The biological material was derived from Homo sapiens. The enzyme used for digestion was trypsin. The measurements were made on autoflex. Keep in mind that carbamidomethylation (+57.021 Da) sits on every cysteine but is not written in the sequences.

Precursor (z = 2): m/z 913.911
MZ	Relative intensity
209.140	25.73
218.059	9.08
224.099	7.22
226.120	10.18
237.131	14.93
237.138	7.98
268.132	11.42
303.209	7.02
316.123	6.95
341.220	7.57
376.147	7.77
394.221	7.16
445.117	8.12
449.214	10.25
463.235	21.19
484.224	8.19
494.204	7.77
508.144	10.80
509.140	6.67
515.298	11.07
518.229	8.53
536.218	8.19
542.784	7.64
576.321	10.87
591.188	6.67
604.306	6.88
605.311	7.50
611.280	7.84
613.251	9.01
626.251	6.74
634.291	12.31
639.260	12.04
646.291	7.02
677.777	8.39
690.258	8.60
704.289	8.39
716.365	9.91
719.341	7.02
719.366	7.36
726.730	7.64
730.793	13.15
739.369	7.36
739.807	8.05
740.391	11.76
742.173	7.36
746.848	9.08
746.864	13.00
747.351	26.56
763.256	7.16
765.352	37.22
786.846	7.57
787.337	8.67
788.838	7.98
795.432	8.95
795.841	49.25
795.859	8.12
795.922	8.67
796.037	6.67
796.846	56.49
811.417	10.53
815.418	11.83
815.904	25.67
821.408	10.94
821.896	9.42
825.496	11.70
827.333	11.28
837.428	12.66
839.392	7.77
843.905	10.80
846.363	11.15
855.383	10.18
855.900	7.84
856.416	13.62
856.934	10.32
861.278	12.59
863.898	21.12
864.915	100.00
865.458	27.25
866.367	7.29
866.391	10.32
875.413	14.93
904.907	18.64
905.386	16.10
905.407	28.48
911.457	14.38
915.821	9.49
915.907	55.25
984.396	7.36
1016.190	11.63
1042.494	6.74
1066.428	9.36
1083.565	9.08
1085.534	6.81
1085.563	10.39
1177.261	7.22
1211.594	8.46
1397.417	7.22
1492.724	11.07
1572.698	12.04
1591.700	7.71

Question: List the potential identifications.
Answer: HVPDS(ph)GATATAYLCGVK
How sure: secure

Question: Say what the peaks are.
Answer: 463.235 y4, 576.321 y5, 739.369 y6, 911.457 y8, 1083.565 y10, 1211.594 y12, 795.841 y15(2+), 237.138 b2, 449.214 b4, 626.251 b12(2+), 1492.724 y15-98, 1572.698 y15-18, 746.864 y15-98(2+), 786.846 y15-18(2+), 787.337 y15-17(2+), 518.229 b5-98, 646.291 b7-98, 747.351 b8-98, 209.140 a2, 864.915 p-98(2+), 904.907 p-18(2+), 905.407 p-17(2+), 494.204 internal YLCG, 508.144 internal PDS(ph)GA

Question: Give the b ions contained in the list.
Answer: b2, b4 and b12.